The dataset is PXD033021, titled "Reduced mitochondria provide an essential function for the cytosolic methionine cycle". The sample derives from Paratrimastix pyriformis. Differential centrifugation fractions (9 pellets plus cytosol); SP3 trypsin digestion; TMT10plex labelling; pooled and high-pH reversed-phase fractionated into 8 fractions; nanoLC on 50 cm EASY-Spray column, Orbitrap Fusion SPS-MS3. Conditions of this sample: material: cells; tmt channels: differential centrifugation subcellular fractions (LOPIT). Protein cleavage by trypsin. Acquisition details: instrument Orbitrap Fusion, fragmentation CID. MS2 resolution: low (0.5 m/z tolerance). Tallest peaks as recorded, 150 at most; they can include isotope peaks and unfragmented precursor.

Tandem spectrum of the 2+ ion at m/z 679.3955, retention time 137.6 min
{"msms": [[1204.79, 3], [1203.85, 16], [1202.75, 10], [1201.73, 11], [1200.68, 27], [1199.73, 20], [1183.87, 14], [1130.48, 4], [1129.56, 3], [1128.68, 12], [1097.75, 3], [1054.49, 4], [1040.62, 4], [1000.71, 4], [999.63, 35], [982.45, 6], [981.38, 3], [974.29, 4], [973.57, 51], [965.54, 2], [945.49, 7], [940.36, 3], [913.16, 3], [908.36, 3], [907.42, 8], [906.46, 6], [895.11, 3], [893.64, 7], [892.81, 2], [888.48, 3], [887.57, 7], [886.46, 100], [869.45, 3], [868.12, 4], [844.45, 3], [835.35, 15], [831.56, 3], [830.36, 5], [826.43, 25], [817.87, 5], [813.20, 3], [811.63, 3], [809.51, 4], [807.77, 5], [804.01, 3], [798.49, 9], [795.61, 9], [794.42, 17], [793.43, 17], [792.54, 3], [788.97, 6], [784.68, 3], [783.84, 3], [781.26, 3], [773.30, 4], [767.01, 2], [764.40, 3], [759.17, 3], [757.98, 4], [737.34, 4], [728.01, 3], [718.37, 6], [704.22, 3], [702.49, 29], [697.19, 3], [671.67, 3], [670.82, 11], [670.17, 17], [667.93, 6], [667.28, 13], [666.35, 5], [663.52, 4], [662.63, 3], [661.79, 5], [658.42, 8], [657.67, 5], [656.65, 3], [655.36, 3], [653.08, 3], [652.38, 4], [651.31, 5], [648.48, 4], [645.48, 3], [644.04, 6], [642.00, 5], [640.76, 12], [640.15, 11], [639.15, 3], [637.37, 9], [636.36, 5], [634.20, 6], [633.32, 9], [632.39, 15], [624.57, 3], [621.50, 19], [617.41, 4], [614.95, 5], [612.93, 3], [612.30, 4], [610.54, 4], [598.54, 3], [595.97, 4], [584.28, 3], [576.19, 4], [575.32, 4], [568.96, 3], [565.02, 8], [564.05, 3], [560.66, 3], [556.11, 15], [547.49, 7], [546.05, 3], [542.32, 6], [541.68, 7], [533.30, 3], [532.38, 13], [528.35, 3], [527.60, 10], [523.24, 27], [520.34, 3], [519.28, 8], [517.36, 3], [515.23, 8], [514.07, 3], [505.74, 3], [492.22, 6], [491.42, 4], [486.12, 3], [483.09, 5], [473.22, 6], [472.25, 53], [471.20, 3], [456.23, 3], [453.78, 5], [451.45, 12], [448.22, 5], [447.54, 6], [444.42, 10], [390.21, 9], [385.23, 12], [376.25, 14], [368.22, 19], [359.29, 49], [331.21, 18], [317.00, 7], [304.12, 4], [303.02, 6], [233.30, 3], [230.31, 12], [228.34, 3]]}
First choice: [TMT6plex]-ELPAWFPLR
Probability: 99%
PTMs: a TMT 6/10/11-plex tag on the N-terminus
Precursor mass error: +0.6 ppm
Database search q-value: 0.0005
Source protein: LBP / BPI / CETP family (PAPYR_11343, A0ABQ8U412)
Neutral mass: 1356.776 Da
Stretches of unproven order: P3-A4, P7-L8
Annotated peaks:
m/z 331.21: a1
m/z 359.29: b1
m/z 368.22: y3-NH3
m/z 385.23: y3
m/z 444.42: a2
m/z 472.25: b2
m/z 473.22: b2 M+1
m/z 515.23: y4-NH3
m/z 532.38: y4
m/z 533.30: y4 M+1
m/z 718.37: y5
m/z 826.43: b5
m/z 886.46: y7
m/z 887.57: y7 M+1
m/z 973.57: b6
m/z 999.63: y8
m/z 1000.71: y8 M+1
m/z 1183.87: b8